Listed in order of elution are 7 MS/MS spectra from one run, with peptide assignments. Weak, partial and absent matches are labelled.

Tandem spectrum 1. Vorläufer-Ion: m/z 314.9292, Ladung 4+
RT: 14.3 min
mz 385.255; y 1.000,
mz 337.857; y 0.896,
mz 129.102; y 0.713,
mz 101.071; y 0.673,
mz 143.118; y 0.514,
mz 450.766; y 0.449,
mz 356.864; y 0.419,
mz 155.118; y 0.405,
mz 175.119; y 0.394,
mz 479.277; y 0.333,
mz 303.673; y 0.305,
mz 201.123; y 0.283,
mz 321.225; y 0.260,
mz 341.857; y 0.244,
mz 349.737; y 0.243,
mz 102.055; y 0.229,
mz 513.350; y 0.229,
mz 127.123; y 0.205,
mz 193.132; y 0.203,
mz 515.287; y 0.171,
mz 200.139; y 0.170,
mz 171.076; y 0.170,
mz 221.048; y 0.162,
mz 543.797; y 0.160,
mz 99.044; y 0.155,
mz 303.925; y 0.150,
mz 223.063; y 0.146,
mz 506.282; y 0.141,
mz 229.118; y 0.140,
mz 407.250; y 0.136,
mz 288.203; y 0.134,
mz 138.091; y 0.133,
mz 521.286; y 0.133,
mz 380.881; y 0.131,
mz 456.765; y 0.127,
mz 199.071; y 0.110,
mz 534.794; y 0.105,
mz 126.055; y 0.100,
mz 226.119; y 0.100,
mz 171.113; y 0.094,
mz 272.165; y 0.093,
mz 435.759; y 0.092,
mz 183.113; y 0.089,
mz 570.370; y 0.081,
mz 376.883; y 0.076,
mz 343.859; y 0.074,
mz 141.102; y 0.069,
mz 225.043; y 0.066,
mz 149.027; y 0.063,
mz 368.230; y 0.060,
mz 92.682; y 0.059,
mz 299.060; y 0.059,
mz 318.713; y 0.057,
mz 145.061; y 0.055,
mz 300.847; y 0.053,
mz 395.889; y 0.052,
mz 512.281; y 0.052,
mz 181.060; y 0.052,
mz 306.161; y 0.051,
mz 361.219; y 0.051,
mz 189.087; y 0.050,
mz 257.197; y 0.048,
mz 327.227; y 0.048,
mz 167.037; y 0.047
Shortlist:
1. AVESGDK[Carbamidomethyl]KPLR 30%
2. AVESGD[Carbamidomethyl]KKPLR 15%
3. AVESGDKK[Carbamidomethyl]PLR 15%
4. [Carbamidomethyl]-AVESGDKKPLR 5%
The site of the modification is ambiguous.
Ion assignments (top candidate): 175.119 y1+, 288.203 y2+, 385.255 y3+, 193.132 y3++, 513.350 y4+, 349.737 y5++, 407.250 y6++, 435.759 y7++, 479.277 y8++, 543.797 y9++, 395.889 y10+++, 171.113 b2+, 368.230 y3-NH3+, 534.794 y9-H2O++, 143.118 a2+, 102.055 imm(E)

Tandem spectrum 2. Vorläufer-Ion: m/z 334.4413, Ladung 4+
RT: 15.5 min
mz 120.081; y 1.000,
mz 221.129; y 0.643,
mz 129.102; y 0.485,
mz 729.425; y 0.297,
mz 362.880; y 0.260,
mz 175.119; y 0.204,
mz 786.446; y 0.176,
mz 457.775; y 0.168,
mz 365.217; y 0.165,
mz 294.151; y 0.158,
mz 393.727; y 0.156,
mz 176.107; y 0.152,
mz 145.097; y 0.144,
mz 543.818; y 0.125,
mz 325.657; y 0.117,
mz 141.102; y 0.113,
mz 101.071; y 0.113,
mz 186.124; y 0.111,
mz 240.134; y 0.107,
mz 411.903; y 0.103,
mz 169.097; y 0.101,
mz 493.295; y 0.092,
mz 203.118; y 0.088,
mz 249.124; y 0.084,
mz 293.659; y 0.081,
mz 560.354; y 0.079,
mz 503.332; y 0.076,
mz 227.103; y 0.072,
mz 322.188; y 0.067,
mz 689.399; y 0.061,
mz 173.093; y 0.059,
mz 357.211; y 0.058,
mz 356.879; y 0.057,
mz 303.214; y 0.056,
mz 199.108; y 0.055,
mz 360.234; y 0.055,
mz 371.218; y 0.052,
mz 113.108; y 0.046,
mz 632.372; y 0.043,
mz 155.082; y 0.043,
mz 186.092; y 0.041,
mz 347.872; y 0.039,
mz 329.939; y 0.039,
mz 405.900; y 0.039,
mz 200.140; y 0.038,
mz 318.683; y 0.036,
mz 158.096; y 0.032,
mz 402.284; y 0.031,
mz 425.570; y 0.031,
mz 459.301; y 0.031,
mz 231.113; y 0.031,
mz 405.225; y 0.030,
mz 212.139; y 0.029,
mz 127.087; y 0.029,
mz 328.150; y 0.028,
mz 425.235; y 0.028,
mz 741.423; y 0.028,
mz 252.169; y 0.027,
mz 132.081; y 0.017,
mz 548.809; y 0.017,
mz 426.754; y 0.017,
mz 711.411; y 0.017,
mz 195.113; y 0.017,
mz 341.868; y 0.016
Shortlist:
1. TFTAK[Carbamidomethyl]PETVKR 60%
2. TFTAKPE[Carbamidomethyl]TVKR 10%
The site of the modification is ambiguous.
Ion assignments (top candidate): 175.119 y1+, 303.214 y2+, 402.284 y3+, 503.332 y4+, 252.169 y4++, 632.372 y5+, 729.425 y6+, 365.217 y6++, 457.775 y7++, 493.295 y8++, 543.818 y9++, 362.880 y9+++, 411.903 y10+++, 249.124 b2+, 711.411 y6-H2O+, 231.113 b2-H2O+, 221.129 a2+, 329.939 prec-H2O++++, 145.097 int. TA-CO, 155.082 int. TA-H2O, 173.093 int. TA, 199.108 int. PE-CO, 227.103 int. PE, 328.150 int. PET, 120.081 imm(F)

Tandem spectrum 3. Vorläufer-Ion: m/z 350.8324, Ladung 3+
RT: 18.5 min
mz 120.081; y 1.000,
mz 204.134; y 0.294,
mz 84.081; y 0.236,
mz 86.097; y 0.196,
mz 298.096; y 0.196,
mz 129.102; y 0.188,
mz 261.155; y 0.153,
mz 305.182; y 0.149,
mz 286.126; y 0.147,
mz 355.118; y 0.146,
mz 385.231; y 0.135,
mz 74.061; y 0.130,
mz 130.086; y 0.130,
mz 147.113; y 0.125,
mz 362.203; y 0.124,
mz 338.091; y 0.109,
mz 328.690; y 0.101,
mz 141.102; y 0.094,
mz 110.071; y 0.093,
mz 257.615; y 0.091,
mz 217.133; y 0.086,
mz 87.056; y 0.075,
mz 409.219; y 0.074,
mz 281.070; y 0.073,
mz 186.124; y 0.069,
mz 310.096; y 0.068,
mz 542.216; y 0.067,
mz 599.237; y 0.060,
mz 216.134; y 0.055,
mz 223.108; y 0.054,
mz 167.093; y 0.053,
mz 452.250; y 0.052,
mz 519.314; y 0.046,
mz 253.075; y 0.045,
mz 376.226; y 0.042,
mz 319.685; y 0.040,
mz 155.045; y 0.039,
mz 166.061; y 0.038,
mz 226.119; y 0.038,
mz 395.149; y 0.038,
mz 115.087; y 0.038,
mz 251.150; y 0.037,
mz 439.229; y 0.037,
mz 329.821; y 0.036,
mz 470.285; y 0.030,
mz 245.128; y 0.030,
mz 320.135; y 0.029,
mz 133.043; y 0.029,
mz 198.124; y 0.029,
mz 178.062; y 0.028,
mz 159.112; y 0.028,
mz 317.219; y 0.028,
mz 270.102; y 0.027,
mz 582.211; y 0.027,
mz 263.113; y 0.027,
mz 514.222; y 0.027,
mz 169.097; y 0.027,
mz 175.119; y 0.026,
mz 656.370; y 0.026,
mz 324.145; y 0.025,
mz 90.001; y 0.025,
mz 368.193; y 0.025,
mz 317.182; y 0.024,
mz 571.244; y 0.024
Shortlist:
1. [Carbamidomethyl]-C[Carbamidomethyl]HPFFTGK 40%
2. C[Carbamidomethyl]H[Carbamidomethyl]PFFTGK 30%
The site of the modification is ambiguous.
Ion assignments (top candidate): 147.113 y1+, 74.061 y1++, 204.134 y2+, 305.182 y3+, 452.250 y4+, 355.118 b2+, 178.062 b2++, 599.237 b4+, 129.102 y1-H2O+, 130.086 y1-NH3+, 186.124 y2-H2O+, 571.244 a4+, 84.081 imm(K-NH3), 110.071 imm(H), 120.081 imm(F), 133.043 imm(C(cam))

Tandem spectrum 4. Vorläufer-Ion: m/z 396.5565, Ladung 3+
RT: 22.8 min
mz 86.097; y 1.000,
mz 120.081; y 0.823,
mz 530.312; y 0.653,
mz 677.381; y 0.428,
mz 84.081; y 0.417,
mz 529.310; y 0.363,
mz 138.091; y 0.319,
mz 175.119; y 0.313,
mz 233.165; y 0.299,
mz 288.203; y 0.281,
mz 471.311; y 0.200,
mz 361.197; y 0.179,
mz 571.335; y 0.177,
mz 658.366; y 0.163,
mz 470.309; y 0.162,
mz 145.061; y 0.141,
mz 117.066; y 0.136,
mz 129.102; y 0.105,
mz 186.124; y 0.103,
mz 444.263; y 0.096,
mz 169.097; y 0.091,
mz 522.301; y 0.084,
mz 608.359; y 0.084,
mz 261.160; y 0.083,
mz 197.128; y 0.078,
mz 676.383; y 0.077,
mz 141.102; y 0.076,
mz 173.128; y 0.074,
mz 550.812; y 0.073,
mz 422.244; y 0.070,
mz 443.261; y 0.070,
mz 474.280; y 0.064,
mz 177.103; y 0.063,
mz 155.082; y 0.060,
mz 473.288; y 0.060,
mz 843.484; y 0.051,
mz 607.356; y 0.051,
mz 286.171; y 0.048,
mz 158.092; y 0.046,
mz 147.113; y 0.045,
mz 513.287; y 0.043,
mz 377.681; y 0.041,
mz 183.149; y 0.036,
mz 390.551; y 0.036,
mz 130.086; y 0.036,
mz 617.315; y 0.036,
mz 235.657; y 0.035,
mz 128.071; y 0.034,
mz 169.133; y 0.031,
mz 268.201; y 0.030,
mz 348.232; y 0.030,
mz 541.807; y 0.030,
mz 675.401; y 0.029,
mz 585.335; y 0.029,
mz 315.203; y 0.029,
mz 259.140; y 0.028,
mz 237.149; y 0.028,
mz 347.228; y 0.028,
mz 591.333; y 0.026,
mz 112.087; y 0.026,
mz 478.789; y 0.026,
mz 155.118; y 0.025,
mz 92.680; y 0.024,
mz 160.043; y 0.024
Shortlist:
1. SGSIK[Carbamidomethyl]SPIWR 90%
PTMs: carbamidomethylation on K5; Bond coverage: 9 of 9
Ion assignments: 175.119 y1+, 361.197 y2+, 474.280 y3+, 571.335 y4+, 286.171 y4++, 658.366 y5+, 843.484 y6+, 422.244 y6++, 478.789 y7++, 522.301 y8++, 550.812 y9++, 145.061 b2+, 158.092 y1-NH3+, 541.807 y9-H2O++, 117.066 a2+, 390.551 prec-H2O+++, 443.261 int. GSIK[Carbamidomethyl], 86.097 imm(L/I), 112.087 imm(R-NH3)

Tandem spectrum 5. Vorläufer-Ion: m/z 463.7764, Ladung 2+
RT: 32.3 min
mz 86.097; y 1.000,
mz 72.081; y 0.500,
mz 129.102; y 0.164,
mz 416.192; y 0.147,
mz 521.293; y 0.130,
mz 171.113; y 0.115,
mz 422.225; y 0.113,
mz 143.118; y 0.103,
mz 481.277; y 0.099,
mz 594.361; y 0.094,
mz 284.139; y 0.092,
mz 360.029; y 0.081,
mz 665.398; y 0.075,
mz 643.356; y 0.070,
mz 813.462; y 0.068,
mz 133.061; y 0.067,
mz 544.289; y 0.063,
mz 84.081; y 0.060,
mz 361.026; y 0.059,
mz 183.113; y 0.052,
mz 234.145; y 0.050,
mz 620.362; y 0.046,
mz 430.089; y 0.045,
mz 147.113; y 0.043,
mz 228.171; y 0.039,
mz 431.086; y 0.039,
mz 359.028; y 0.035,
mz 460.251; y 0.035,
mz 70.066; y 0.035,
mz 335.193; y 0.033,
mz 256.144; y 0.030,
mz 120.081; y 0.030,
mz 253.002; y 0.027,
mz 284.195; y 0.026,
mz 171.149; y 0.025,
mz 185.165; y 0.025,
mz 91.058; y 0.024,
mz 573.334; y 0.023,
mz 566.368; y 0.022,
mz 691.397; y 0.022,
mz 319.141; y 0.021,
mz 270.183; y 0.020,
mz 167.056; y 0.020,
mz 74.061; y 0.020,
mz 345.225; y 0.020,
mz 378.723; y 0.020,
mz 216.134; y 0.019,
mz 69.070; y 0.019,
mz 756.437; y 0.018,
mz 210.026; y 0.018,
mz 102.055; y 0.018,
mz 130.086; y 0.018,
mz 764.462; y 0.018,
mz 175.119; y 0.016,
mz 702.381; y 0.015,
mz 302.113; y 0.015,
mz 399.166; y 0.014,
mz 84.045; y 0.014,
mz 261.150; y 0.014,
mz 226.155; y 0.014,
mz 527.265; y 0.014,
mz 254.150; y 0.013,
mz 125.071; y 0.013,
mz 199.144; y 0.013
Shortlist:
1. LGIVKPWN 99%
PTMs: none; Bond coverage: 7 of 7
Ion assignments: 133.061 y1+, 319.141 y2+, 416.192 y3+, 544.289 y4+, 643.356 y5+, 756.437 y6+, 378.723 y6++, 813.462 y7+, 171.113 b2+, 284.195 b3+, 302.113 y2-NH3+, 399.166 y3-NH3+, 527.265 y4-NH3+, 143.118 a2+, 226.155 int. KP, 228.171 int. VK, 256.144 int. PW-CO, 270.183 int. GIV, 284.139 int. PW, 70.066 imm(P), 72.081 imm(V), 84.081 imm(K-NH3), 86.097 imm(L/I)

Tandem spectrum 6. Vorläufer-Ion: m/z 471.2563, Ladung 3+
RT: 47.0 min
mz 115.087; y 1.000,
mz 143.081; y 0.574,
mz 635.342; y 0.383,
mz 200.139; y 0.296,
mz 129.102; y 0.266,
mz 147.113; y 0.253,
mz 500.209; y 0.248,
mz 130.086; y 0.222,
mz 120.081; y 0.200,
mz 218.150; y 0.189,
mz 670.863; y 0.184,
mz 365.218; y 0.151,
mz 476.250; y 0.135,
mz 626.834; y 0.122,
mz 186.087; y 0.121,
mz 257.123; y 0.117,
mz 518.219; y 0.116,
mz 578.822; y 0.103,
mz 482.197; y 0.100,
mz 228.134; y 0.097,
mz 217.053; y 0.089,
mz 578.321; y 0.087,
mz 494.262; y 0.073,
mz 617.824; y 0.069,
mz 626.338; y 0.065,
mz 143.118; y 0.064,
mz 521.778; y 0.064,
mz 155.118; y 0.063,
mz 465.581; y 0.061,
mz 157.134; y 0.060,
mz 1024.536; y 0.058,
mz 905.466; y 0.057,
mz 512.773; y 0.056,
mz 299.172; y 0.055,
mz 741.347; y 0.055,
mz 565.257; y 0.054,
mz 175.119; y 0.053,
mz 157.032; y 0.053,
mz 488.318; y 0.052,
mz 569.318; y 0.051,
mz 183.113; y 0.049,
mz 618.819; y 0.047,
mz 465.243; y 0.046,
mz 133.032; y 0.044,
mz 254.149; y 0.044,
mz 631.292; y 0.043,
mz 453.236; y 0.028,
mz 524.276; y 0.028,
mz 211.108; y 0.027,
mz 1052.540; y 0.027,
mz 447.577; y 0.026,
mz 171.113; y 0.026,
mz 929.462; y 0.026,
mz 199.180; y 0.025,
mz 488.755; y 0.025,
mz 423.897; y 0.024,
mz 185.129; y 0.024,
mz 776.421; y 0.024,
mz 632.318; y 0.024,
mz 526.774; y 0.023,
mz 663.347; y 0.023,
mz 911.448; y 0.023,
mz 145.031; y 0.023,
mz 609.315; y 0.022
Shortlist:
1. AANIIGIQIEFAK, carrying an aluminium ion in place of three protons (+23.958 Da) at an undetermined site 90%
Ion assignments: 147.113 y1+, 218.150 y2+, 365.218 y3+, 183.113 y3++, 518.219 y4+, 929.462 y8+, 521.778 y9++, 578.321 y10++, 635.342 y11++, 423.897 y11+++, 670.863 y12++, 447.577 y12+++, 143.081 b2+, 257.123 b3+, 129.102 y1-H2O+, 130.086 y1-NH3+, 200.139 y2-H2O+, 500.209 y4-H2O+, 741.347 y6-H2O+, 911.448 y8-H2O+, 1024.536 y9-H2O+, 512.773 y9-H2O++, 569.318 y10-H2O++, 626.338 y11-H2O++, 626.834 y11-NH3++, 115.087 a2+, 465.581 prec-NH3+++, 143.118 int. IG-CO, 171.113 int. IG, 186.087 int. AN, 228.134 int. NI, 299.172 int. ANI, 120.081 imm(F), 578.822 y10++ M+1

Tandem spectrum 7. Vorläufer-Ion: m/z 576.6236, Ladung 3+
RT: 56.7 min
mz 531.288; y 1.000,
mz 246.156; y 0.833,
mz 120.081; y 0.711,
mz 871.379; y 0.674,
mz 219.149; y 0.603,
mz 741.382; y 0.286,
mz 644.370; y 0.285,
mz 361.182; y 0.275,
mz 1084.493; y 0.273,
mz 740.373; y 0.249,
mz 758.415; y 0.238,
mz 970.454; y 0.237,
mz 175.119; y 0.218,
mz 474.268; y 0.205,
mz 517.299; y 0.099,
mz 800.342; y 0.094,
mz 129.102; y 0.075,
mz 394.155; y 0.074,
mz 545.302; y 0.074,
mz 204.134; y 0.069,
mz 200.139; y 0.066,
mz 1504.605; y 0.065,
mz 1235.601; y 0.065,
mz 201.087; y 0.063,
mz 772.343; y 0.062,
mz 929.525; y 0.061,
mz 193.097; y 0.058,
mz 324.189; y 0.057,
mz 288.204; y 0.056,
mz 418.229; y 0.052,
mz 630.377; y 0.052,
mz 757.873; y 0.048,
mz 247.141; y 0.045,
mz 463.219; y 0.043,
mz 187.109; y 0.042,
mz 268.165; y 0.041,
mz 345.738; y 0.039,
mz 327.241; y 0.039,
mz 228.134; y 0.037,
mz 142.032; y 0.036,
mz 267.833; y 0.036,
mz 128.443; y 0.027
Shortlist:
1. FVESVDVAVNLGIDAR with an aluminium ion in place of three protons (+23.958 Da); the site is not settled 90%
Ion assignments: 175.119 y1+, 246.156 y2+, 361.182 y3+, 474.268 y4+, 531.288 y5+, 644.370 y6+, 758.415 y7+, 247.141 b2+, 463.219 b4+, 800.342 b7+, 871.379 b8+, 970.454 b9+, 1084.493 b10+, 741.382 y7-NH3+, 219.149 a2+, 772.343 a7+, 187.109 int. SV, 200.139 int. NL-CO, 228.134 int. NL, 120.081 imm(F)

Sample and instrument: Experimental condition: method: data-dependent acquisition. Proteolysis: trypsin. Peptide fragmentation: HCD.